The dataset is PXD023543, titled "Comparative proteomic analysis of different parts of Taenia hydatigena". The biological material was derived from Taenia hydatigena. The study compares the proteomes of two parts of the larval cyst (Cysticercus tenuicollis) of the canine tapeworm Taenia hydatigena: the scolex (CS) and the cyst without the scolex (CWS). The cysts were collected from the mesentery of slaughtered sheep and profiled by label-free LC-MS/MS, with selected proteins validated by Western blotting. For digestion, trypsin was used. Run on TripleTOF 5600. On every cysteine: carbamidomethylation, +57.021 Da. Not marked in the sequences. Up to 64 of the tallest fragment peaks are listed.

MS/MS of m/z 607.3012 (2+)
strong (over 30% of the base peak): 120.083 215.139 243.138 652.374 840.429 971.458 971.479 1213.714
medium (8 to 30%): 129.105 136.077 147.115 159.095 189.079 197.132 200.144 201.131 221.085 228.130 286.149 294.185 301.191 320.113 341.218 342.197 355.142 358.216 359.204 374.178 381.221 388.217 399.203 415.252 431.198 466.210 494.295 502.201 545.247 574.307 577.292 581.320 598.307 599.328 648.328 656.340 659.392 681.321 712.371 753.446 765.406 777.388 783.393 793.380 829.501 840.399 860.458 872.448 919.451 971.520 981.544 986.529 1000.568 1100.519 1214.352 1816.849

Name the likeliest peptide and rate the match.
1. LEMGMASLSFK: 99%

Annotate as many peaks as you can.
Imm-F (120.08), y1-H2O (129.11), y1 (147.12), a2 (215.14), b2 (243.14), y2 (294.19), internal MGM (320.11), b3 (374.18), y3 (381.22), b4 (431.20), y4 (494.30), y5 (581.32), precursor-H2O++ (598.31), y6 (652.37), y7-H2O (765.41), y7 (783.39), y8 (840.43), y9 (971.48), y10 (1100.52)

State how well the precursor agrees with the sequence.
The error is -0.3 ppm, given a calculated m/z of 607.3014.

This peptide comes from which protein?
Titin (TcWFU_005952, A0ABR4QHK3, Taenia crassiceps), residues 373 to 383 (other genes whose proteins hold it: 1).

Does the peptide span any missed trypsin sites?
None were missed.

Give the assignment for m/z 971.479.
m/z 971.479 is identified as y9, representing the last 9 residues (MGMASLSFK), charge 1+.